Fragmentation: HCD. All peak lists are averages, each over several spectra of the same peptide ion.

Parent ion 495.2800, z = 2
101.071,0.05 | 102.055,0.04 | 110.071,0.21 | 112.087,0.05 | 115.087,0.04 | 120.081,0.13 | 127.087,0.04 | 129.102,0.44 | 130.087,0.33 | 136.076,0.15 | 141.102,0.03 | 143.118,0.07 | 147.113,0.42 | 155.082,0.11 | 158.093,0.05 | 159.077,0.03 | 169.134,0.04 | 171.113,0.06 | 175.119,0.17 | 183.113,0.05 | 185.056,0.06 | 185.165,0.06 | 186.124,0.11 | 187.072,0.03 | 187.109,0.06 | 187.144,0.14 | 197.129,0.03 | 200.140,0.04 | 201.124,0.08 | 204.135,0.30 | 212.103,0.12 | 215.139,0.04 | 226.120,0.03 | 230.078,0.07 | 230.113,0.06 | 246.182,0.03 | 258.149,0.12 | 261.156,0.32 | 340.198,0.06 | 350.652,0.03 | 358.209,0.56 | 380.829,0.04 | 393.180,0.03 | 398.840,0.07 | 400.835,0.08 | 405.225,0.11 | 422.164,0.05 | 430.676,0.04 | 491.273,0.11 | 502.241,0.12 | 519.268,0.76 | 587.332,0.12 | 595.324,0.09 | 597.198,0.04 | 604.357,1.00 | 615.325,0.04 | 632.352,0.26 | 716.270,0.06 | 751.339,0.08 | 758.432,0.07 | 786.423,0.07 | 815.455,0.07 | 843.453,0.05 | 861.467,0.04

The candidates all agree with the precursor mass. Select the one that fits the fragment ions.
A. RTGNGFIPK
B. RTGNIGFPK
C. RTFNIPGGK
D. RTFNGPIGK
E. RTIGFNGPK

C, sequence RTFNIPGGK. Matched b and y ions: 3 for A, 3 for B, 9 for C, 7 for D and 3 for E.

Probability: 99%
Peak identities:
  112.09 imm. R-NH3
  120.08 imm. F
  127.09 internal-PG-CO
  129.10 y(1)-H2O
  130.09 y(1)-NH3
  147.11 y(1)
  155.08 internal-PG
  186.12 y(2)-H2O
  187.11 y(2)-NH3
  204.14 y(2)
  212.10 internal-PGG
  261.16 y(3)
  340.20 y(4)-H2O
  358.21 y(4)
  405.23 b(3)
  491.27 a(4)
  502.24 b(4)-NH3
  519.27 b(4)
  604.36 a(5)
  615.33 b(5)-NH3
  632.35 b(5)
  758.43 a(7)
  786.42 b(7)
  815.46 a(8)
  843.45 b(8)